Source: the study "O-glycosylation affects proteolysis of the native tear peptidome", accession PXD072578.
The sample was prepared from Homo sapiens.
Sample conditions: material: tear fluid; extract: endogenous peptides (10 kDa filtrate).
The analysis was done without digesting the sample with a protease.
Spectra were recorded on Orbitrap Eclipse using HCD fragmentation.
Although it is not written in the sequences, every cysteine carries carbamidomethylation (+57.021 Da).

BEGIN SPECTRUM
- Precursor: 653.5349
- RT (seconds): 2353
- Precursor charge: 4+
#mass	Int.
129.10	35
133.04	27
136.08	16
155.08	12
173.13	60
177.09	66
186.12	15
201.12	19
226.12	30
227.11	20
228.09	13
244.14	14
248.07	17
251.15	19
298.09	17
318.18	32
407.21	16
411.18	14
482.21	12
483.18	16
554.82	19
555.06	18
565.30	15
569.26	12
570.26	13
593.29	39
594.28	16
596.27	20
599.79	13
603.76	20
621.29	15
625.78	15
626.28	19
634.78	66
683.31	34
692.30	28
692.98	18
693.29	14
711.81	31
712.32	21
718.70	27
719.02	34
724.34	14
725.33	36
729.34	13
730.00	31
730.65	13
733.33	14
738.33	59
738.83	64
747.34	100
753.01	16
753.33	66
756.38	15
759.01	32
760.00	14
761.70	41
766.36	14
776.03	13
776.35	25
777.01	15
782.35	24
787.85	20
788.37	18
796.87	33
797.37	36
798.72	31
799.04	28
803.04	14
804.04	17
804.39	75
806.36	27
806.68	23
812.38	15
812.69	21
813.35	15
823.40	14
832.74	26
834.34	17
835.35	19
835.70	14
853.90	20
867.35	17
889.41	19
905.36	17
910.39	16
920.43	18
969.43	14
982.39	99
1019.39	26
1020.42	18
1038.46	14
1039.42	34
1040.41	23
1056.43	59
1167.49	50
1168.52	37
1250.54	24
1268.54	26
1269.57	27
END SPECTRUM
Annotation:
y2 177.09
y7 834.34
y8 905.36
y9 1019.39
b2 244.14
b3 407.21
b4 593.29
b6 867.35
b7 982.39
b8 1039.42
b9 1167.49
b10 1268.54
b10^2 634.78
b11^2 683.31
b12^2 711.81
b13^2 747.34
b14^2 796.87
b15^2 853.90
b16^2 889.41
b17^2 969.43
b18^3 692.30
b19^3 730.00
b20^3 759.01
y16-H2O^2 806.36
b2-NH3 227.11
b7-NH3^2 483.18
b10-H2O 1250.54
b10-H2O^2 625.78
b13-H2O^2 738.33
b13-NH3^2 738.83
b14-H2O^2 787.85
b14-NH3^2 788.37
int(LS-CO) 173.13
int(LS) 201.12
int(PGA) 226.12
int(SC) 248.07
int(HL) 251.15
int(CHL) 411.18
immonium C(cam) 133.04
immonium Y 136.08
b10-H2O^2 isotope 626.28
b14^2 isotope 797.37
Possible peptides:
1. SRYWCNDGKTPGAVNACHLSCSA [99%]
Monoisotopic mass: 2610.1162 Da; Mass error: -2.2 ppm; From protein: Lysozyme C (LYZ, P61626); Organism: Homo sapiens; Observed mass: 2610.110 Da; Order taken from the database: S1-R2, C5-N6, S22-A23